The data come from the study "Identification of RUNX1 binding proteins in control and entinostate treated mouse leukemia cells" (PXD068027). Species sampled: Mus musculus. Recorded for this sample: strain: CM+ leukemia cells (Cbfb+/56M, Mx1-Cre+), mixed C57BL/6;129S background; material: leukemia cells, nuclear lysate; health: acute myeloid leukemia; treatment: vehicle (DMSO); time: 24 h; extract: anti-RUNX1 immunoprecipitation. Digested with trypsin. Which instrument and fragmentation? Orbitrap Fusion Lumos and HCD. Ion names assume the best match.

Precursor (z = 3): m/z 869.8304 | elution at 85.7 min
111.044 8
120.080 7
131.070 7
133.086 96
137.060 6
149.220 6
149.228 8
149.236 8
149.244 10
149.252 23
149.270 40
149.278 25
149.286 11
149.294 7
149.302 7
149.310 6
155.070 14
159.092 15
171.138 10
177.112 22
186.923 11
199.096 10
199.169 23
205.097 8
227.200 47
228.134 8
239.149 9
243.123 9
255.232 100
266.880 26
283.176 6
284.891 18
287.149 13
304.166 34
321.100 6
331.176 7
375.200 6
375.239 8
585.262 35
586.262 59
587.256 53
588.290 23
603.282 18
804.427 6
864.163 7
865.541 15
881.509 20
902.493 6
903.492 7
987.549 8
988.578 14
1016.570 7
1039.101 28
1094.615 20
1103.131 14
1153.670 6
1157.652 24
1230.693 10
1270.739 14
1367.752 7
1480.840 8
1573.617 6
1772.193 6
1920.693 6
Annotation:
903.492	y8
1016.570	y9
1230.693	y11
1367.752	y12
1480.840	y13
881.509	y16^2
988.578	y18^2
1039.101	y19^2
1103.131	y20^2
205.097	b2
304.166	b3
1094.615	y20-NH3^2
864.163	parent-NH3^3
120.080	imm. F
Sequence: FGVVQTTLPAILHTLLTLQEAVDK (0.90)
Mods: none; Molecular formula: C120H199N29O35; Precursor error: +0.4 ppm; Share of listed intensity explained: 17%; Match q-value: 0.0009; Taxon: Mus musculus